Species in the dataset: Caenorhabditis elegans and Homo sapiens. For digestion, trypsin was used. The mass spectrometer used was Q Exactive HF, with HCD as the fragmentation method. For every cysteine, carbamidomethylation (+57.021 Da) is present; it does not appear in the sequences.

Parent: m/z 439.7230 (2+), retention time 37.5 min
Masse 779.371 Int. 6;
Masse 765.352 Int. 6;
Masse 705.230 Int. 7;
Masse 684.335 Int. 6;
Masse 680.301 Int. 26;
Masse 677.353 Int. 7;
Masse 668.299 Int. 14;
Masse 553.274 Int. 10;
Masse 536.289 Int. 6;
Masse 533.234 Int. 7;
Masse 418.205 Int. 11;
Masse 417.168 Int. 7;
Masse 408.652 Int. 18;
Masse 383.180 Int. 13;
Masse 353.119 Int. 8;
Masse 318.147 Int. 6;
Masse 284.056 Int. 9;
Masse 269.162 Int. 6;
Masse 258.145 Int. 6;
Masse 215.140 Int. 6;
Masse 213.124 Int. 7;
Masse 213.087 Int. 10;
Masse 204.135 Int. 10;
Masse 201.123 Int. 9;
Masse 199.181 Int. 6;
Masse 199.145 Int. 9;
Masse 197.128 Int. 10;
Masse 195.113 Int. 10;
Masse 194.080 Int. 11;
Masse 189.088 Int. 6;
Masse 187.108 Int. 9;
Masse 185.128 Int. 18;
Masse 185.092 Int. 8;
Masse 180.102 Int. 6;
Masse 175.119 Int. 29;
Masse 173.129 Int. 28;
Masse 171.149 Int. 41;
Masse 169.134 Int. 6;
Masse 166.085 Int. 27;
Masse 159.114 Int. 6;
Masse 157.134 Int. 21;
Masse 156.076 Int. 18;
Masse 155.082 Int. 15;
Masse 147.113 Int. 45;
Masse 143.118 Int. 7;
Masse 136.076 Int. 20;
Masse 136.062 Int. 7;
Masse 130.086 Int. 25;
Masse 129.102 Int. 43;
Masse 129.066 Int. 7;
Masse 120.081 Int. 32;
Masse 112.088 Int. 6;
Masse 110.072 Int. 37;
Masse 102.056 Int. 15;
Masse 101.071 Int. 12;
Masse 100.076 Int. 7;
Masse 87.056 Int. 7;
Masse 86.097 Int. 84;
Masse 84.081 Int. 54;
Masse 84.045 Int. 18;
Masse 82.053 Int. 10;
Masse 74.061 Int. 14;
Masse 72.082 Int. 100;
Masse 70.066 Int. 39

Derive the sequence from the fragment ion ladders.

The precursor sits at m/z 439.7230 with charge 2+, so the neutral mass is 877.431 Da.

The y-ion series, read from the C-terminus, with a start of 19.018 (water plus a proton):
y1 175.119: +156.101 = R
y3 418.205: +243.086 = maybe D + Q, or E + N, or G + W; order not shown
y4 533.234: +115.029 = D
y5 680.301: +147.067 = F
y6 779.371: +99.070 = V
MH+ exceeds the last y ion by 99.07, corresponding to V

Partial sequence: VVFD[243.086 Da]R.

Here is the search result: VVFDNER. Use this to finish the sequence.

- NE: calculated 243.086, observed 243.086
Its calculated mass is 877.429 Da, and the precursor gives 877.431.

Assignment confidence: 0.95
Peak labels: imm. V at 72.082; imm. E-H2O at 84.045; imm. N at 87.056; imm. E at 102.056; imm. R-NH3 at 112.088; imm. F at 120.081; a2 at 171.149; y1 at 175.119; b2 at 199.145; y3 at 418.205; y4 at 533.234; y5 at 680.301; y6 at 779.371